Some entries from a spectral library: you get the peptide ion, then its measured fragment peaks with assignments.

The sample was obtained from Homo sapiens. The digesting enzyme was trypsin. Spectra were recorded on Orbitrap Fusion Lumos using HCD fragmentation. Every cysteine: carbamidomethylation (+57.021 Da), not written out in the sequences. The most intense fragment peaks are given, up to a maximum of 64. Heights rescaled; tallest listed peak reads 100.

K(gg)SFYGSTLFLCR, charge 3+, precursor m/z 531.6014
136.0748 / 11 <imm Y>
141.1012 / 3
147.1007 / 4
153.0659 / 2
169.0952 / 2
173.1276 / 3
175.1179 / 8 <y1>
178.2101 / 17
178.2297 / 5
185.1629 / 2
186.1228 / 12
187.1434 / 9 <int. TL-CO>
201.1215 / 3
214.1180 / 3
215.1388 / 3 <int. TL>
233.1641 / 8 <int. LF-CO>
238.1546 / 2
253.0912 / 2
261.1587 / 5 <int. LF>
283.1413 / 2
298.1533 / 4 <y4^2>
318.1214 / 7 <y2-NH3>
335.1491 / 18 <y2>
340.1565 / 2
357.2254 / 2
425.1952 / 4
425.7027 / 2
431.2184 / 2
434.2056 / 2 <b7-H2O^2>
439.2331 / 4
448.2329 / 41 <y3>
450.2307 / 3
459.2284 / 2 <b3-H2O>
467.7415 / 8
477.2429 / 6 <b3>
496.9417 / 2
503.2895 / 3
504.2936 / 3
577.2796 / 2
578.2799 / 3 <y4-NH3>
595.3015 / 100 <y4>
621.7648 / 2
622.2930 / 3 <b4-H2O>
622.7798 / 3
640.3064 / 6 <b4>
669.3362 / 3 <a5>
679.3274 / 2 <b5-H2O>
697.3303 / 8 <b5>
708.3842 / 20 <y5>
722.3658 / 2
736.3884 / 2
748.3530 / 2
766.3508 / 5 <b6-H2O>
784.3636 / 4 <b6>
809.4360 / 6 <y6>
832.3937 / 2
849.4053 / 9
867.3956 / 14 <b7-H2O>
885.4061 / 14 <b7>
917.4646 / 3
953.4846 / 2 <y8>
962.4863 / 3
980.4814 / 3 <b8-H2O>
998.4974 / 7 <b8>
Match probability: 99%